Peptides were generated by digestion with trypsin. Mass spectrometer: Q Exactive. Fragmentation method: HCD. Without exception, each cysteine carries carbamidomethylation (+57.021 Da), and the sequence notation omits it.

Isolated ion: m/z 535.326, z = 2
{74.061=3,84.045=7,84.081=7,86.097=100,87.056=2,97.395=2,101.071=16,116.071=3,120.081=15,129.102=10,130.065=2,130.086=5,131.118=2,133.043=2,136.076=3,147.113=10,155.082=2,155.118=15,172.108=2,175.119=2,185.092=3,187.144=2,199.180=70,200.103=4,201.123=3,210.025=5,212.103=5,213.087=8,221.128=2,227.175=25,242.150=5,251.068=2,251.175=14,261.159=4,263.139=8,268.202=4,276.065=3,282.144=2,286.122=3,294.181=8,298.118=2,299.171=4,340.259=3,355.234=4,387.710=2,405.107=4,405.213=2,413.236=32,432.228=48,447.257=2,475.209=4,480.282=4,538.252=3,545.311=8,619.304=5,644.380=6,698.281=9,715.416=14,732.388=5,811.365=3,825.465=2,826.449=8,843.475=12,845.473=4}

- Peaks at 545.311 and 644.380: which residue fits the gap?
  The match is valine (V): gap 99.069, residue mass 99.068.

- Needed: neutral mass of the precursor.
  1068.637 Da = 2 × (m/z − 1.00728).

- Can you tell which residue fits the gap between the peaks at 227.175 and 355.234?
  The peaks are 128.059 apart, matching glutamine (Q) with residue mass 128.059.

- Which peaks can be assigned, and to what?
  147.113: y1
432.228: y4
545.311: y5
644.380: y6
715.416: y7
843.475: y8
227.175: b2
355.234: b3
129.102: y1-H2O
130.086: y1-NH3
826.449: y8-NH3
199.180: a2
155.082: PG internal
172.108: QA-CO internal
200.103: QA internal
242.150: IQ internal
286.122: PGM internal
299.171: QAV internal
84.045: immonium Q-NH3
84.081: immonium K-NH3
86.097: immonium L/I
101.071: immonium Q

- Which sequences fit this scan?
  #1 LIQAVLPGMK (confidence 99%)